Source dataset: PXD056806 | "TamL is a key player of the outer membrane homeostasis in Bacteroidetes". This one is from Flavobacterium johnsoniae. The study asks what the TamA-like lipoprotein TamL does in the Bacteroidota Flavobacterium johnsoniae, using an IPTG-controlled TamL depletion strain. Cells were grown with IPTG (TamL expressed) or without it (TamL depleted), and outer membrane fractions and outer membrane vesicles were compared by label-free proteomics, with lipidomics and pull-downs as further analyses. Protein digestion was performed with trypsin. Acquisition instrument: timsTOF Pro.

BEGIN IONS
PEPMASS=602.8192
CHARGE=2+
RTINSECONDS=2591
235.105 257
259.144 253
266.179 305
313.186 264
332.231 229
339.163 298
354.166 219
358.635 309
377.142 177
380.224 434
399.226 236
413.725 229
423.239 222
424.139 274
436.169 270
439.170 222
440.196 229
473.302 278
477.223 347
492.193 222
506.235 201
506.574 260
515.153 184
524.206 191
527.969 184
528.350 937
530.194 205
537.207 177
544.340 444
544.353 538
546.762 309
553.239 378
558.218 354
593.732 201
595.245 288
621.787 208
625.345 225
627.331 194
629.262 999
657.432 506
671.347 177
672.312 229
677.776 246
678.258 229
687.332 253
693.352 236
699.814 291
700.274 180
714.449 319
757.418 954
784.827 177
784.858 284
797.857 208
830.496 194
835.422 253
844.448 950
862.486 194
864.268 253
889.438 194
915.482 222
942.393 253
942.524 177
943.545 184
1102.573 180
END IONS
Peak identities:
y4 473.302
y5 +A 544.340
y6 +I 657.432
y7 +G 714.449
y9 +NN 942.524
b3 +DFN 377.142
b5-H2O 530.194
a2 235.105
Hits:
- DFNNGIAVVQK | 90%
PTMs: none; Calculated monoisotopic mass: 1203.6248 Da; Precursor mass error: -0.8 ppm; Explained intensity: 12%; Cleavages seen: 6 of 10; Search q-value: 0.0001; From protein: WG containing repeat-containing protein (SAMN05444388_101841, A0A1M5HFM2); Position in protein: 84-94; Organism: Flavobacterium johnsoniae; Measured neutral mass: 1203.624 Da; Stretches of unproven order: D1-F2, V8-K11